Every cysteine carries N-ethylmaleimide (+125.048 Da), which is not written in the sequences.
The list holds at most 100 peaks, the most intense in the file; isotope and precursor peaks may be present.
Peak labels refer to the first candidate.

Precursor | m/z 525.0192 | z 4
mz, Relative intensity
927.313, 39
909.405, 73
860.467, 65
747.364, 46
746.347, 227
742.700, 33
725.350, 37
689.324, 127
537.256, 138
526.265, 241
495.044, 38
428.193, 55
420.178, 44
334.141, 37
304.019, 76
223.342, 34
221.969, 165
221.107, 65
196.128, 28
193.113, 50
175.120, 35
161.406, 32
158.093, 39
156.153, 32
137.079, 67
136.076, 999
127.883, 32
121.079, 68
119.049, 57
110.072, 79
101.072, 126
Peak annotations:
y1	175.120
y5	689.324
y6	746.347
y7	909.405
b4	537.256
b7	860.467
y1-17	158.093
b3-18	420.178
Q immonium	101.072
H immonium	110.072
Y immonium	136.076
Y immonium M+1	137.079
Candidates:
1. HYHVPLLLSQYGYSTYR (strong, 90%)
PTMs: none
Calculated mass: 2096.0480 Da
Matched intensity: 63%
From protein: 5-hydroxyisourate hydrolase (hiuH, Q8XB75)
Residues: 119-135
Taxon: Escherichia coli
Specificity: one end was not made by the enzyme

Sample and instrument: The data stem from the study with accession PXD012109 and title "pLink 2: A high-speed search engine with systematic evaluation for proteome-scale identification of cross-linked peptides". Organism of origin: Escherichia coli. Experimental condition: material: periplasmic proteins; medium: M9 medium; mixed: unlabeled and 15N-labeled cells; fraction: 7. The peptides come from proteins digested with trypsin. Fragmentation: HCD; instrument: Q Exactive.